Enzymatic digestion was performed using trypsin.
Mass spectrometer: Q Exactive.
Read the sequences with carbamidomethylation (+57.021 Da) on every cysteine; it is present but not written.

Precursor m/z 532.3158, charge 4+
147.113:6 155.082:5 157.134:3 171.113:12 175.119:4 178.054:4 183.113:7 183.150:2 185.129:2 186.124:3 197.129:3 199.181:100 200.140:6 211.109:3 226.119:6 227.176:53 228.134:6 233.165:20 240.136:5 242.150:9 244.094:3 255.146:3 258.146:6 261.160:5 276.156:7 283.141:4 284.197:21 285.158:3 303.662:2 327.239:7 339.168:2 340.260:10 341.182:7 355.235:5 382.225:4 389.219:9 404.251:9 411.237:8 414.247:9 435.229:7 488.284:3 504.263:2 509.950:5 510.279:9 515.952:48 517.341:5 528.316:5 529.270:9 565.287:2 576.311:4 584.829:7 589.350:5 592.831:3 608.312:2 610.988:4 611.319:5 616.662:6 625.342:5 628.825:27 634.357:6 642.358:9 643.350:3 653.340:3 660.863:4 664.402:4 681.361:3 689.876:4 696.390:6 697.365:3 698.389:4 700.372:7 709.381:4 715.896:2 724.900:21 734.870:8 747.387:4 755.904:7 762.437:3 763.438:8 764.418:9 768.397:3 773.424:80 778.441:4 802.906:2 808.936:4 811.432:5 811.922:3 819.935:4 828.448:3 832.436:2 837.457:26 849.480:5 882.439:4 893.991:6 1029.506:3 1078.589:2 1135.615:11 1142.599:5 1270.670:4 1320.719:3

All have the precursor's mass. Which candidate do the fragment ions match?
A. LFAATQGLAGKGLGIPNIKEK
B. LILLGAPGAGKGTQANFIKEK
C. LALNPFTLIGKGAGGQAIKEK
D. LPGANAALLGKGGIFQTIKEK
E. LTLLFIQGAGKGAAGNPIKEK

Answer: B
Matched b and y ions stand at 5 for A, 20 for B, 5 for C, 4 for D and 4 for E.

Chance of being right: 0.99
Peak assignments:
m/z 199.181: a2+
m/z 773.424: y15++
m/z 227.176: b2+
m/z 515.952: y15+++
m/z 837.457: y17++
m/z 284.197: internal LLG
m/z 724.900: y14++
m/z 233.165: internal FI-CO
m/z 171.113: internal LG
m/z 1135.615: y10+
m/z 340.260: b3+
m/z 242.150: internal LGA
m/z 764.418: y15-H2O++
m/z 404.251: y3+
m/z 411.237: internal PGAGK
m/z 276.156: y2+
m/z 258.146: y2-H2O+
m/z 147.113: y1+
m/z 893.991: y18++
m/z 696.390: y13++
m/z 226.119: internal GAP
m/z 261.160: internal FI
m/z 849.480: y7+
m/z 355.235: internal LLGA
m/z 155.082: internal PG
m/z 517.341: y4+
m/z 660.863: y12++
m/z 664.402: y5+
m/z 778.441: y6+
m/z 808.936: y16++
m/z 283.141: internal GAPG
m/z 828.448: y17-H2O++
m/z 186.124: internal GK
m/z 1320.719: y12+
m/z 1078.589: y9+
m/z 715.896: y14-H2O++